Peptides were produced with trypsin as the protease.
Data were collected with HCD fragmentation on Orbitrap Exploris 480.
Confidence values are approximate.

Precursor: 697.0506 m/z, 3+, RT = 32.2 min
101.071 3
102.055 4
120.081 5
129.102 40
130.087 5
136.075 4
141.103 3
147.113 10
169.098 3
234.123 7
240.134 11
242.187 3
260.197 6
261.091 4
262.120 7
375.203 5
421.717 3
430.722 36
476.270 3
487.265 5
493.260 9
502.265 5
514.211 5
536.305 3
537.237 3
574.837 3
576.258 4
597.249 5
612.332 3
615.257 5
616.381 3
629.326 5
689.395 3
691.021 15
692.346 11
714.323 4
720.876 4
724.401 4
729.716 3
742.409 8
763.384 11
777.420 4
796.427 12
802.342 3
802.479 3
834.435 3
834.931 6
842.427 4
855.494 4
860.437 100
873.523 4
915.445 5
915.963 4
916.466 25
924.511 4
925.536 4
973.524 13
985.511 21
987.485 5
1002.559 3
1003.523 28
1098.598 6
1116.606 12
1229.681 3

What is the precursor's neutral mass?
2088.130 Da; that is (m/z − 1.00728) times 3.

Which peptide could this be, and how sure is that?
NFLKIDAGGSILPASEETVK
Estimated confidence: probable, 90%

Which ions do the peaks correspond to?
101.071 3 n/a
102.055 4 immonium E
120.081 5 immonium F
129.102 40 y1-H2O
130.087 5 y1-NH3
136.075 4 n/a
141.103 3 int PA-CO
147.113 10 y1
169.098 3 int PA
234.123 7 a2
240.134 11 n/a
242.187 3 int LK
260.197 6 n/a
261.091 4 n/a
262.120 7 b2
375.203 5 b3
421.717 3 n/a
430.722 36 y8++
476.270 3 y4
487.265 5 y9++
493.260 9 b10-H2O++
502.265 5 b10++
514.211 5 n/a
536.305 3 n/a
537.237 3 n/a
574.837 3 n/a
576.258 4 n/a
597.249 5 n/a
612.332 3 n/a
615.257 5 n/a
616.381 3 b5
629.326 5 n/a
689.395 3 n/a
691.021 15 n/a
692.346 11 y6
714.323 4 n/a
720.876 4 n/a
724.401 4 n/a
729.716 3 n/a
742.409 8 n/a
763.384 11 y7
777.420 4 n/a
796.427 12 n/a
802.342 3 n/a
802.479 3 n/a
834.435 3 n/a
834.931 6 n/a
842.427 4 n/a
855.494 4 n/a
860.437 100 y8
873.523 4 n/a
915.445 5 n/a
915.963 4 n/a
916.466 25 n/a
924.511 4 n/a
925.536 4 n/a
973.524 13 y9
985.511 21 b10-H2O
987.485 5 n/a
1002.559 3 n/a
1003.523 28 b10
1098.598 6 b11-H2O
1116.606 12 b11
1229.681 3 b12
Looks chimeric with: DKDNLEMDQEALDLWKK (3+, m/z 697.68): 689.40: y5 | 802.48: y6 | 873.52: y7 | 1002.56: y8